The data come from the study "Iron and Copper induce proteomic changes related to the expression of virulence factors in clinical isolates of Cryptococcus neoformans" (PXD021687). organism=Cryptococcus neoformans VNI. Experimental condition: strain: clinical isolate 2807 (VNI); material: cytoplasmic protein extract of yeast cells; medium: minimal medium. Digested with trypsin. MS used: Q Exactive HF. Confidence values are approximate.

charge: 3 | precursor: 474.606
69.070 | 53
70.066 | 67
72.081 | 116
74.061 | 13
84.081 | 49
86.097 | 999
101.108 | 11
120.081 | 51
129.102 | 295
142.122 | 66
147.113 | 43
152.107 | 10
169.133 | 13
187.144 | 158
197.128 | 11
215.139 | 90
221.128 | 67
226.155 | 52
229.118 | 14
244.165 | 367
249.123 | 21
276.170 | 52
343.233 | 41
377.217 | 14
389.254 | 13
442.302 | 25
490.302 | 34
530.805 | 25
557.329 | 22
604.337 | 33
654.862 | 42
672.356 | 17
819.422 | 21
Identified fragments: 147.11 y1; 74.06 y1^2+; 244.17 y2; 343.23 y3; 442.30 y4; 557.33 y5; 672.36 y6; 819.42 y7; 530.81 y9^2+; 604.34 y10^2+; 654.86 y11^2+; 215.14 b2; 490.30 b4; 129.10 y1-H2O; 226.16 y2-H2O; 197.13 b2-H2O; 187.14 a2; 221.13 internal TF-CO; 249.12 internal TF; 276.17 internal FK; 377.22 internal TFK; 389.25 internal FKL; 70.07 immonium P; 72.08 immonium V; 84.08 immonium K-NH3; 86.10 immonium L/I; 101.11 immonium K; 120.08 immonium F
Ranked matches:
1. ITFKLFDDVVPK | 99%
Mods: none
Calculated monoisotopic mass: 1420.7966 Da
Explained intensity: 95%
Bond coverage: 11 of 11
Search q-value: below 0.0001
Precursor neutral mass: 1420.796 Da
Residues the ladder does not order: none